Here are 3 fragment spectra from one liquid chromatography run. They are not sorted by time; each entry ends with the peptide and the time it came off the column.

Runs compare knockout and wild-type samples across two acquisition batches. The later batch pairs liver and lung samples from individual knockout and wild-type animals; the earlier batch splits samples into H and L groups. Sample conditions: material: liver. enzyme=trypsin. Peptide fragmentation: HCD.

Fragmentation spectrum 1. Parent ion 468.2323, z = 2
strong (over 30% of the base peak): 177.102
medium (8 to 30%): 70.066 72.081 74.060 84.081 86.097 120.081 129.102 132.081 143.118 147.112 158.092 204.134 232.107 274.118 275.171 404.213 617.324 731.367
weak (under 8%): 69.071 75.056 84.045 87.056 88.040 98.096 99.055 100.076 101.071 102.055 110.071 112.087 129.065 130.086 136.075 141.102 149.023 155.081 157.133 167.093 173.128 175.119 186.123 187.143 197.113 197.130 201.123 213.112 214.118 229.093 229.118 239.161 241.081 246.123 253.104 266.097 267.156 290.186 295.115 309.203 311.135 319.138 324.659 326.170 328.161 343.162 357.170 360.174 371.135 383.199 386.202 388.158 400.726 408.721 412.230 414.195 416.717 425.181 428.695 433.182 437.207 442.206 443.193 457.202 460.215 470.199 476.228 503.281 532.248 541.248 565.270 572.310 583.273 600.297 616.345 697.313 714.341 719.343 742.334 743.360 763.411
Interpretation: [Carbamidomethyl]-FNNVEAGK
Assignment confidence: probable, 90%
Other contenders: none found
Matched peaks: 72.081 = immonium V, 84.045 = immonium E-H2O, 84.081 = immonium K-NH3, 87.056 = immonium N, 101.071 = internal AG-CO, 102.055 = immonium E, 120.081 = immonium F, 129.065 = internal AG, 129.102 = y1-H2O, 130.086 = y1-NH3, 147.112 = y1, 177.102 = a1, 186.123 = y2-H2O, 201.123 = internal VE-CO, 204.134 = y2, 214.118 = internal NV, 229.093 = internal NN, 229.118 = internal VE, 275.171 = y3, 319.138 = b2, 328.161 = internal NNV, 343.162 = internal NVE, 386.202 = y4-H2O, 404.213 = y4, 414.195 = internal NVEA, 433.182 = b3, 457.202 = internal NNVE, 503.281 = y5, 532.248 = b4, 600.297 = y6-NH3, 617.324 = y6, 714.341 = y7-NH3, 731.367 = y7
tR = 20.8 min

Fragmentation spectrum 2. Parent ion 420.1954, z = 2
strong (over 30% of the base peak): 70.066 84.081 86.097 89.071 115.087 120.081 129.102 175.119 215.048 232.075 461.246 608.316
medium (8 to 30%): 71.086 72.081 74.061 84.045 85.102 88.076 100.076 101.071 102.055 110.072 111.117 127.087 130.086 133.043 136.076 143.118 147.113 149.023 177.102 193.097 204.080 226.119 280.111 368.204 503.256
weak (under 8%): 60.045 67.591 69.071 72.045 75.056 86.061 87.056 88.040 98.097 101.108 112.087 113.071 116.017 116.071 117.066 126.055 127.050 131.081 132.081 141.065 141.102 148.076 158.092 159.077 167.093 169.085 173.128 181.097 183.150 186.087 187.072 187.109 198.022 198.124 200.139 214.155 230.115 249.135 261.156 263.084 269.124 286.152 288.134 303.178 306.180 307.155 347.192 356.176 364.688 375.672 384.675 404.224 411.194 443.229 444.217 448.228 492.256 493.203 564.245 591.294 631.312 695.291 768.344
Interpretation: AC[Carbamidomethyl]FGTQR
Assignment confidence: secure, 99%
Other contenders: none found
Matched peaks: 74.061 = immonium T, 84.045 = immonium Q-NH3, 101.071 = immonium Q, 112.087 = immonium R-NH3, 120.081 = immonium F, 133.043 = immonium C(cam), 158.092 = y1-NH3, 175.119 = y1, 204.080 = a2, 232.075 = b2, 286.152 = y2-NH3, 303.178 = y2, 375.672 = y6-H2O++, 384.675 = y6++, 404.224 = y3, 411.194 = precursor-H2O++, 444.217 = y4-NH3, 461.246 = y4, 591.294 = y5-NH3, 608.316 = y5, 768.344 = y6
tR = 20.4 min

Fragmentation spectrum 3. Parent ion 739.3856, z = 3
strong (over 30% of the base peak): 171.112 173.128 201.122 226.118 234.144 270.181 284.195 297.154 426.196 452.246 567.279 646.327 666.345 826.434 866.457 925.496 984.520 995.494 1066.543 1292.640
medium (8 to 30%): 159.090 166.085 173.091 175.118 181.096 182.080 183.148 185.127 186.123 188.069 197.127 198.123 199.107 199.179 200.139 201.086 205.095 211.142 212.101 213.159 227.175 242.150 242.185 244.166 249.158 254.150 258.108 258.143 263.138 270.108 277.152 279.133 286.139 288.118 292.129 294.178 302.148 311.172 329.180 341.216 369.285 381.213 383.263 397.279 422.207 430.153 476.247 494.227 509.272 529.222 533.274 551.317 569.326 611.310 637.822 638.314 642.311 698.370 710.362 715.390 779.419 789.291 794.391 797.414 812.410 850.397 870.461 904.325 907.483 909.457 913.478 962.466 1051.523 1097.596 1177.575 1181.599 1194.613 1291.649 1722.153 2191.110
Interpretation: LGLLGDEQVPQAESIVDAFSK
Assignment confidence: secure, 99%
Other contenders: none found
Matched peaks: 171.112 = b2, 234.144 = y2, 270.108 = internal AES-H2O, 284.195 = b3, 286.139 = internal LGD, 288.118 = internal AES, 297.154 = internal PQA, 341.216 = internal GLLG, 369.285 = a4, 381.213 = y3, 397.279 = b4, 426.196 = internal PQAE, 430.153 = internal GDEQ, 452.246 = y4, 551.317 = b6-H2O, 567.279 = y5, 569.326 = b6, 637.822 = y12-NH3++, 646.327 = y12++, 666.345 = y6, 698.370 = b7, 779.419 = y7, 826.434 = b8, 866.457 = y8, 907.483 = b9-H2O, 925.496 = b9, 995.494 = y9, 1066.543 = y10, 1177.575 = y11-NH3, 1291.649 = y12
tR = 56.7 min